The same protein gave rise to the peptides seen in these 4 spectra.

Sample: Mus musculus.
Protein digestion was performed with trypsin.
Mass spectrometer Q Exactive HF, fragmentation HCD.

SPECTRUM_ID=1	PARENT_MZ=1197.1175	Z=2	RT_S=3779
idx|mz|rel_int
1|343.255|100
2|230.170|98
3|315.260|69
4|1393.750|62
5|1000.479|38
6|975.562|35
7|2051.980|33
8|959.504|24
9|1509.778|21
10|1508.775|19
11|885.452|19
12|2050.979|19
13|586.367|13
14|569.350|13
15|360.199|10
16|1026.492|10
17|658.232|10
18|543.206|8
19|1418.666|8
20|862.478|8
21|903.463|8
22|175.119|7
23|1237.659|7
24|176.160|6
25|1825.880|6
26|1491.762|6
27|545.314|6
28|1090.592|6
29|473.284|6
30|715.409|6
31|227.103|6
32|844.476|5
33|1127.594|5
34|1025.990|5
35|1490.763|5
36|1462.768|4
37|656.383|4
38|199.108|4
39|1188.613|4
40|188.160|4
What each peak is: y1 +R = 175.12, y4 +GGA = 360.20, y5 +I = 473.28, y6 +L = 586.37, y7 +E = 715.41, y8 +F = 862.48, y9 +I = 975.56, y10 +D = 1090.59, y11 +F = 1237.66, y13 +GV = 1393.75, y14 +N[Deamidated] = 1508.78, y20 = 2050.98, y20++ = 1025.99, b1 +[TMT6plex]-I = 343.26, b3 +PE = 569.35, b4 +S = 656.38, b7 +GGD = 885.45, b8 +N[Deamidated] = 1000.48, b12 = 1418.67, y8-H2O = 844.48, y14-H2O = 1490.76, y14-NH3 = 1491.76, a1 = 315.26, internal PE-CO = 199.11, internal PE = 227.10, internal PESGGD = 543.21, whole tag = 230.17, y20++ 13C = 1026.49, y14 13C = 1509.78, y20 13C = 2051.98
Peptide: [TMT6plex]-IPESGGDN[Deamidated]GVFDIFELIGGAR [99%]

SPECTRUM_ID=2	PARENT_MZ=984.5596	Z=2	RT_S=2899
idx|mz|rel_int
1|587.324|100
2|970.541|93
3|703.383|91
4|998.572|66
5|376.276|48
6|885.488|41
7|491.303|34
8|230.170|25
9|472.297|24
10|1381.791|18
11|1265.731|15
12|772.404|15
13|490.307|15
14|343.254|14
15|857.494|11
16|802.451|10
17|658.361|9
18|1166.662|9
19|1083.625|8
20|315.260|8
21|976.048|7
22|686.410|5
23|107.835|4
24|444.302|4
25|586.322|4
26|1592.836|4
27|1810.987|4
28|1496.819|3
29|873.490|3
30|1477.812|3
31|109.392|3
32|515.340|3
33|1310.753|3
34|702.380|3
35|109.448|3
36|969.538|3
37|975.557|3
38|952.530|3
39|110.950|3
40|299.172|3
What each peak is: y1 +K[TMT6plex] = 376.28, y2 +D = 491.30, y4 +PD = 703.38, y5 +V = 802.45, y6 +A = 873.49, y7 +P = 970.54, y8 +I = 1083.63, y10 +NL = 1310.75, y11 +A = 1381.79, y12 +N[Deamidated] = 1496.82, b1 +[TMT6plex]-I = 343.25, b2 +E = 472.30, b3 +N[Deamidated] = 587.32, b4 +A = 658.36, b5 +N = 772.40, b6 +L = 885.49, b7 +I = 998.57, b9 +PA = 1166.66, b10 +V = 1265.73, b12 +PD = 1477.81, b13 +D = 1592.84, y7-H2O = 952.53, a1 = 315.26, a2 = 444.30, a6 = 857.49, parent-H2O++ = 975.56, parent-NH3++ = 976.05, internal ANL = 299.17, whole tag = 230.17
Peptide: [TMT6plex]-IEN[Deamidated]ANLIPAVPDDK[TMT6plex] [99%]

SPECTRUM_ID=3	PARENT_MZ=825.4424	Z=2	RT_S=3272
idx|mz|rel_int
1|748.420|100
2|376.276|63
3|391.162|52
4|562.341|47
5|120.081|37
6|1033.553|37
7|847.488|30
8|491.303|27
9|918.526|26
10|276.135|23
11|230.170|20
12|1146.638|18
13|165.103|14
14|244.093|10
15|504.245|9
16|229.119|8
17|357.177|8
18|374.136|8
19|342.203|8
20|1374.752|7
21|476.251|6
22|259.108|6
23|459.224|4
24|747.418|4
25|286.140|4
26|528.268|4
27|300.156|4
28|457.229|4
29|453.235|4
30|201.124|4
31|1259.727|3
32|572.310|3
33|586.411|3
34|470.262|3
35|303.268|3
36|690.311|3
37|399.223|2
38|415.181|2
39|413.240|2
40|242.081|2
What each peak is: y1 +K[TMT6plex] = 376.28, y2 +D = 491.30, y3 +A = 562.34, y4 +W = 748.42, y5 +V = 847.49, y6 +A = 918.53, y7 +D = 1033.55, y8 +L = 1146.64, y9 +L = 1259.73, y10 +D = 1374.75, b2 +FQ = 276.14, b3 +D = 391.16, b4 +L = 504.25, b2-NH3 = 259.11, b3-NH3 = 374.14, a4 = 476.25, internal DL-CO = 201.12, internal DL = 229.12, internal QD = 244.09, internal DAV = 286.14, internal LDA = 300.16, internal DLL = 342.20, internal QDL = 357.18, internal LDAV = 399.22, internal LLDA = 413.24, internal DLLD = 457.23, internal QDLL = 470.26, imm(F) = 120.08, whole tag = 230.17
Peptide: FQDLLDAVWADK[TMT6plex] [99%]

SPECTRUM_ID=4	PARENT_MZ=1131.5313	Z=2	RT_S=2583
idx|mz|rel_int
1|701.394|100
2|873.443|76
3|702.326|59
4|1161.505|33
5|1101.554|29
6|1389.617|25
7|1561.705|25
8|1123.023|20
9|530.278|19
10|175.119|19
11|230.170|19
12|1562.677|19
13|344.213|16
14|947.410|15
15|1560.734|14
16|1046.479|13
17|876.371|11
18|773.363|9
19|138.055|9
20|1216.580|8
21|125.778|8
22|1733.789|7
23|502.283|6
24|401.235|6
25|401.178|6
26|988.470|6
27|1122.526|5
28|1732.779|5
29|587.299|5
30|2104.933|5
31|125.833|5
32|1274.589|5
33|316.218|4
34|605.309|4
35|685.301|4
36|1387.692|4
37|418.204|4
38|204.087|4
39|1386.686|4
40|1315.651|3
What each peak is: y1 +R = 175.12, y3 +NE = 418.20, y6 +GIL = 701.39, y8 +GD = 873.44, y9 +D = 988.47, y10 +I = 1101.55, y11 +D = 1216.58, y12 +V = 1315.65, y13 +A = 1386.69, y15 +AC = 1560.73, y17 +GD = 1732.78, b1 +[TMT6plex]-N = 344.21, b2 +G = 401.24, b3 +E = 530.28, b4 +G = 587.30, b5 +D = 702.33, b6 +A = 773.36, b7 +C = 876.37, b8 +A = 947.41, b9 +V = 1046.48, b10 +D = 1161.51, b11 +I = 1274.59, b12 +D = 1389.62, y3-NH3 = 401.18, b5-NH3 = 685.30, a1 = 316.22, a3 = 502.28, parent-H2O++ = 1122.53, parent-NH3++ = 1123.02, whole tag = 230.17, y13 13C = 1387.69, y17 13C = 1733.79
Peptide: [TMT6plex]-NGEGDACAVDIDGDGILNER [99%]

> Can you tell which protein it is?
Thrombospondin-1 (Thbs1, P35441).

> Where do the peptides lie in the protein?
IPESGGDNGVFDIFELIGGAR (21-41), IENANLIPAVPDDK (61-74), FQDLLDAVWADK (75-86), NGEGDACAVDIDGDGILNER (791-810).

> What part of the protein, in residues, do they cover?
The covered part amounts to 67 of 1170 residues (6%).